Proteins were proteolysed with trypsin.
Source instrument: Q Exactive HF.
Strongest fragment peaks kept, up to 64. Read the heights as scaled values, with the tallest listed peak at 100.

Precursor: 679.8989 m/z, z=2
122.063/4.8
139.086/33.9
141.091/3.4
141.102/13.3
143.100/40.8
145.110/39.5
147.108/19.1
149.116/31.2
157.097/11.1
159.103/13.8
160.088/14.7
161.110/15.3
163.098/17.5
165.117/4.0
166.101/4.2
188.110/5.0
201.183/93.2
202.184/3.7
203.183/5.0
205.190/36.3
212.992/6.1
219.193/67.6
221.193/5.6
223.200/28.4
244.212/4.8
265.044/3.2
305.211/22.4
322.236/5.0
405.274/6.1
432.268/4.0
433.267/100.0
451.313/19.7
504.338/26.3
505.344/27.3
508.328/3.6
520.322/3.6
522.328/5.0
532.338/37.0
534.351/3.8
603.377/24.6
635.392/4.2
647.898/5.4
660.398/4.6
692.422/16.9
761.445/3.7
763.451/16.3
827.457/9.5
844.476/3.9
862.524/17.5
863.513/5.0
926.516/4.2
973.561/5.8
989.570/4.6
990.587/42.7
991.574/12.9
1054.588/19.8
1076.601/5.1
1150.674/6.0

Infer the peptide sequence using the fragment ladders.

The precursor is at m/z 679.8989, its charge is 2+, and its neutral mass is 1357.783 Da.

y ladder, starting at 19.018 for water plus a proton, read from the C-terminus:
y1 451.313: +432.295 = K(+304.21)
y? 827.457: +376.144 = unidentified residues
y? 926.516: +99.059 = V
The whole peptide (MH+) lies 432.27 above the last y ion, matching Q with the terminal +304.21

b-ion ladder, read starting at the N-terminus, from a single proton (1.007):
b1 433.267: +432.260 = Q with the terminal +304.21
b2 532.338: +99.071 = V
b3 603.377: +71.039 = A
b4 660.398: +57.021 = G
b5 761.445: +101.047 = T
End of the b ladder to MH+ - H2O: 579.33 = a mass that would fit K(+304.21) + M(+15.99)

From b 761.445, y 451.313 and the neutral mass: 147.04 = M(+15.99)

The peptide assignment is (itraq8)-QVAGTM(ox)K(itraq8), for which the calculated mass is 1357.785 Da.

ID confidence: near certain, 99%
Ions assigned:
305.21 whole tag
405.27 a1
433.27 b1
451.31 y1
504.34 a2
532.34 b2
534.35 y2-CH4SO
603.38 b3
647.90 precursor-CH4SO^2
660.40 b4
692.42 y4-CH4SO
761.45 b5
827.46 y5
844.48 b6-CH4SO
862.52 y6-CH4SO
926.52 y6